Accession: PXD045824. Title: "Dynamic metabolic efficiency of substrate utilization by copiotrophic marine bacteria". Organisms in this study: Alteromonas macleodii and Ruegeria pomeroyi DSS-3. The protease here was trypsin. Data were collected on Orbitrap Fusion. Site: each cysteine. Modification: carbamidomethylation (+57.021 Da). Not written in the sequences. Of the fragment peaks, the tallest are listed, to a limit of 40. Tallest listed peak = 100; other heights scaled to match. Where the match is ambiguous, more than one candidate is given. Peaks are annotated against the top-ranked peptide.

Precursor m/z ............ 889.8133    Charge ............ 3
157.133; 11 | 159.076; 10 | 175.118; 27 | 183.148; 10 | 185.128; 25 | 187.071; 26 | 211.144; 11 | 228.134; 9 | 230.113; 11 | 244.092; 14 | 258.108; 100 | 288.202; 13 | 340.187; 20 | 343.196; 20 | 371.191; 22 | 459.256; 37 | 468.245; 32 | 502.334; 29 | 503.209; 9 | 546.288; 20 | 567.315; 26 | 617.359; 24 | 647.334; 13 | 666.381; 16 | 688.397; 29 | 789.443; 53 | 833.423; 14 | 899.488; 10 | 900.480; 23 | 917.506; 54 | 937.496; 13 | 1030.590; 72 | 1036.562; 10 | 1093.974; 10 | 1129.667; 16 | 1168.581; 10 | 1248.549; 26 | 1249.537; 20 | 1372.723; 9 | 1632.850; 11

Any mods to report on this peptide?
No.

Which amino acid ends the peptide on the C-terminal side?
R, arginine.

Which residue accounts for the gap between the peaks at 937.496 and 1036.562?
The distance between the peaks is 99.066, which fits the residue mass of valine (V), 99.068.

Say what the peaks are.
y1 +R: 175.12
y2 +L: 288.20
y4 +TL: 502.33
y5 +D: 617.36
y6 +A: 688.40
y7 +T: 789.44
y8 +Q: 917.51
y8 2+: 459.26
y9 +L: 1030.59
b2 +AD: 187.07
b3 +A: 258.11
b4 +L: 371.19
b5 +P: 468.25
b9: 937.50
b10 +V: 1036.56
y8-H2O: 899.49
y8-NH3: 900.48
a2: 159.08
a3: 230.11
a4: 343.20
AL-CO internal: 157.13
LP-CO internal: 183.15
AL internal: 185.13
LP internal: 211.14
QV internal: 228.13
DQ internal: 244.09
PLE internal: 340.19
PLEQV internal: 567.32
PLEQVV internal: 666.38

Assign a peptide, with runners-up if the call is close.
- ADALPLEQVVTSADQVLQTADTLLR	0.99

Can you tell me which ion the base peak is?
The signal at m/z 258.108 corresponds to b3, namely the first 3 residues (ADA), charge 1+.

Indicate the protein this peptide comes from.
Paraquat-inducible protein, putative (SPO1249, Q5LU11, Ruegeria pomeroyi), residues 555 to 579.